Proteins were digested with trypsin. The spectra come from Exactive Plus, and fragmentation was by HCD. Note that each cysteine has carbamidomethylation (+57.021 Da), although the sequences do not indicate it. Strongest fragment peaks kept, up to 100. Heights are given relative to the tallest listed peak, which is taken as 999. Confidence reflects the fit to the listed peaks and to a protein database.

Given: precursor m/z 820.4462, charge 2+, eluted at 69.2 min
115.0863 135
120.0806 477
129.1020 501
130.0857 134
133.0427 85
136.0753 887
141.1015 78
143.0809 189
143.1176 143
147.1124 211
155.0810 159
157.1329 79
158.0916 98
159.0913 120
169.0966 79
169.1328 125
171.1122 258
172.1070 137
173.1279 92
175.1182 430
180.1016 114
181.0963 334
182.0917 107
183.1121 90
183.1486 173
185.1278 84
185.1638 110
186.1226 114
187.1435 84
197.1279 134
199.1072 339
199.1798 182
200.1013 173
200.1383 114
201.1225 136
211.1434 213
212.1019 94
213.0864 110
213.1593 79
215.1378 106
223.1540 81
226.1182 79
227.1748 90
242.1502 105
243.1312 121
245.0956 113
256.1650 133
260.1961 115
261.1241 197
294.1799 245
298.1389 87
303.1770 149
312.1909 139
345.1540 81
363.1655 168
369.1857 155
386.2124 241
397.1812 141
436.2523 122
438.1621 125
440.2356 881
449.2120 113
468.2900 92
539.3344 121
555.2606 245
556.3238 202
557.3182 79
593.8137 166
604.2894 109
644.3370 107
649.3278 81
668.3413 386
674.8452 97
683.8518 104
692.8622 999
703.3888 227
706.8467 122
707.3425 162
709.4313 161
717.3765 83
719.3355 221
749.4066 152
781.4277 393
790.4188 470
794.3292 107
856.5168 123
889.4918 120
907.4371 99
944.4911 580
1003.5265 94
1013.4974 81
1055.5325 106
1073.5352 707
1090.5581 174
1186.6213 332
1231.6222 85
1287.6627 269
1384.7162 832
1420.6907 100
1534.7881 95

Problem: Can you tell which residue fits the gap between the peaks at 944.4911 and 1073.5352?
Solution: Observed 129.0441, residue mass 129.0426, matched to glutamate (E).

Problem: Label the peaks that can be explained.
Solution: 175.1182 y1 +R, 303.1770 y3 +GA, 440.2356 y4 +H, 555.2606 y5 +D, 668.3413 y6 +L, 781.4277 y7 +L, 944.4911 y8 +Y, 1073.5352 y9 +E, 1186.6213 y10 +I, 593.8137 y10++, 1287.6627 y11 +T, 644.3370 y11++, 1384.7162 y12 +P, 692.8622 y12++, 749.4066 y13++ +L, 143.0809 b2 +AA, 256.1650 b3 +L, 158.0916 y1-NH3, 1055.5325 y9-H2O, 683.8518 y12-H2O++, 436.2523 b5-H2O, 115.0863 a2, 157.1329 int AL-CO, 171.1122 int PT-CO, 181.0963 int PT-H2O, 183.1486 int LP-CO, 185.1278 int AL, 187.1435 int TI-CO, 197.1279 int TI-H2O, 199.1072 int PT, 199.1798 int LL-CO, 211.1434 int LP, 215.1378 int TI, 227.1748 int LL, 243.1312 int IE, 294.1799 int LPT-H2O, 312.1909 int LPT, 717.3765 int PTIEYL, 136.0753 immonium Y

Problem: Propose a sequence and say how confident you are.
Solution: AALPTIEYLLDHGAR
Certainty: 0.99
Likely co-fragmented peptide: QAYPDVHIICGLSNVSFGLPNR, charge 3, m/z 819.75; its peaks: 200.1013 b2, 363.1655 b3, 386.2124 y3, 703.3888 y6, 790.4188 y7, 889.4918 y8, 1003.5265 y9, 1090.5581 y10, 1420.6907 y13